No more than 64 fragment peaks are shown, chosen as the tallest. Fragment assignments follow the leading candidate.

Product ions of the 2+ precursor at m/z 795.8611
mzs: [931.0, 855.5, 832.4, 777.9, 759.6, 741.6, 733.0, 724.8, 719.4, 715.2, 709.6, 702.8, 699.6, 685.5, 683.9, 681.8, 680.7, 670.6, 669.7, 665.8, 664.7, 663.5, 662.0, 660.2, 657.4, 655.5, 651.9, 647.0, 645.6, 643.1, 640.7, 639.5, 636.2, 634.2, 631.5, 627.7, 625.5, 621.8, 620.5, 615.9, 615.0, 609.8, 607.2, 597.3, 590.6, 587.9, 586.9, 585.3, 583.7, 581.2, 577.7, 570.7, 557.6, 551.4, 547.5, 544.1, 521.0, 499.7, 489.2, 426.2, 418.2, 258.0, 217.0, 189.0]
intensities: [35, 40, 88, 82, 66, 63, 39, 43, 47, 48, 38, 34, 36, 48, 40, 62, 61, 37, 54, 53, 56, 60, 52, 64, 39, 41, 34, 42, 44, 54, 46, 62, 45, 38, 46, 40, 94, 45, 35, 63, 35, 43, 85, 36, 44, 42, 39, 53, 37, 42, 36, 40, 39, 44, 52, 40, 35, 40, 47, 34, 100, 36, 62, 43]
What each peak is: y4 = 418.2, y5 = 489.2, y8 = 832.4, b2 = 217.0, b7 = 660.2
Peptide call: SEEGGEAVVDEAPSSK (60%)
Observed mass: 1589.708 Da

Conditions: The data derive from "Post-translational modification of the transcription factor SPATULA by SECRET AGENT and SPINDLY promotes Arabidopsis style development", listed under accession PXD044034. Material from Arabidopsis thaliana was analysed. The study asks how the O-glycosyltransferases SECRET AGENT (O-GlcNAc) and SPINDLY (O-fucose) modify the transcription factor SPATULA during Arabidopsis style development. SPT–sYFP was immunoprecipitated from young inflorescences of a complementation line and of sec-5 and spy-3 mutant backgrounds, gel-separated, and the SPT band analysed for glycosylated N-terminal peptides; in vitro glycosylation assays were also analysed. The proteins were cleaved with trypsin. Spectra from Orbitrap Fusion, fragmentation method HCD. Fragment masses are of low resolution, good to about 0.5 m/z.